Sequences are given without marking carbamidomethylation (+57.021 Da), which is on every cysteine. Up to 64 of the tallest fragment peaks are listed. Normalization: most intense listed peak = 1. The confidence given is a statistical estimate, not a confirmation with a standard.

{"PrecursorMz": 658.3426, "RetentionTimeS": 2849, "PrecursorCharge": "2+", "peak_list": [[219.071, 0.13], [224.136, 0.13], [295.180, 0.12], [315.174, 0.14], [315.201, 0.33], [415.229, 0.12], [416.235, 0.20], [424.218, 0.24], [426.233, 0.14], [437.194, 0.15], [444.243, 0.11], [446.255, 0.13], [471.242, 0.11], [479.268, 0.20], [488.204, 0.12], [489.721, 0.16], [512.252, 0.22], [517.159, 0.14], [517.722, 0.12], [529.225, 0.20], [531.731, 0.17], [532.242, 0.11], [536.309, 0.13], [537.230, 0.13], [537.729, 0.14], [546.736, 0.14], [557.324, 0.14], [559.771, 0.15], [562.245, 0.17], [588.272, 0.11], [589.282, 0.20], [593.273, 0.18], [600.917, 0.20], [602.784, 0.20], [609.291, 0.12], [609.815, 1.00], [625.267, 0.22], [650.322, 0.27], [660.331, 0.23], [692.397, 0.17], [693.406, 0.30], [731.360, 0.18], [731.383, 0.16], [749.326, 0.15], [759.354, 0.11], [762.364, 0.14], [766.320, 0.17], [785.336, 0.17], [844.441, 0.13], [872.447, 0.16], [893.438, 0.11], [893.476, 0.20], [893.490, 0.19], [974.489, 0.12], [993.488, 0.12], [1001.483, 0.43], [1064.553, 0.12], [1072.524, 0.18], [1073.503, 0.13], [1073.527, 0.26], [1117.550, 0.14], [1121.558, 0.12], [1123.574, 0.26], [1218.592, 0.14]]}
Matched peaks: 224.136 a3, 315.201 y3, 424.218 b5, 426.233 y4-H2O, 444.243 y4, 557.324 y5, 609.815 y12^2+, 759.354 b8, 872.447 b9, 1001.483 b10, 1064.553 y10, 1072.524 b11, 1121.558 y11
Possible identities:
- PPGATYTAIEAPK [almost certain]
Molecular formula: C60H94N14O19; Monoisotopic mass: 1314.6820 Da; Bonds covered: 8 of 12; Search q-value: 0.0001; Cleavage: one end was not made by the enzyme

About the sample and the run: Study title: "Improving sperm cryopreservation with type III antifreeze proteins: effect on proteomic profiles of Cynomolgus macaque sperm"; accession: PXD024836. Conditions of this sample: organism: Macaca fascicularis; material: sperm. For digestion, trypsin was used. Instrument for these spectra: timsTOF Pro.